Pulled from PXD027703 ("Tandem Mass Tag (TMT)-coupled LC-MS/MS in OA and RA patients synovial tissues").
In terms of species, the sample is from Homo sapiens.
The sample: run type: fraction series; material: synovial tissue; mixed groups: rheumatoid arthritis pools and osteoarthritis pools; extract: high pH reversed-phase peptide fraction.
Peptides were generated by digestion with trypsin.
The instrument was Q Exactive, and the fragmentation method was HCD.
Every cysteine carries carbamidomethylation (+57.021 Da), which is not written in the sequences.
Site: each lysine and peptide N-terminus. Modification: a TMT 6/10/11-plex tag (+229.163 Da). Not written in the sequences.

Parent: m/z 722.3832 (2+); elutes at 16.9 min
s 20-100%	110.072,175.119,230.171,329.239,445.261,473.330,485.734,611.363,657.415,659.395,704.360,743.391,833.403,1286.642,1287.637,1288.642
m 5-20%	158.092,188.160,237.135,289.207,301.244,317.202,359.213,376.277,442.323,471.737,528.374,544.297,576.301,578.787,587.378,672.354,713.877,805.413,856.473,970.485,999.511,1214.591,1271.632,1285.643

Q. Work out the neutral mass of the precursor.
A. Multiplying (m/z − 1.00728) by 2 gives a neutral mass of 1442.752 Da.

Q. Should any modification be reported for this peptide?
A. No.

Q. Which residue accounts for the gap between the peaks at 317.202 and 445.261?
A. Difference 128.059, in line with glutamine (Q) (residue mass 128.059).

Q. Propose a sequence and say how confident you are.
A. SQMQEHVSLR
Estimated confidence: near certain

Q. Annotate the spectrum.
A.
* 110.072 = immonium H
* 158.092 = y1-NH3
* 175.119 = y1
* 230.171 = cleaved tag
* 289.207 = a1
* 317.202 = b1
* 445.261 = b2
* 485.734 = b6²⁺
* 576.301 = b3
* 578.787 = b8²⁺
* 611.363 = y5
* 704.360 = b4
* 713.877 = parent-NH3²⁺
* 805.413 = a5
* 833.403 = b5
* 999.511 = y8

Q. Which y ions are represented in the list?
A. y1, y5 and y8.

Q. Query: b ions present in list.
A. b1, b2, b3, b4, b5, b6 and b8.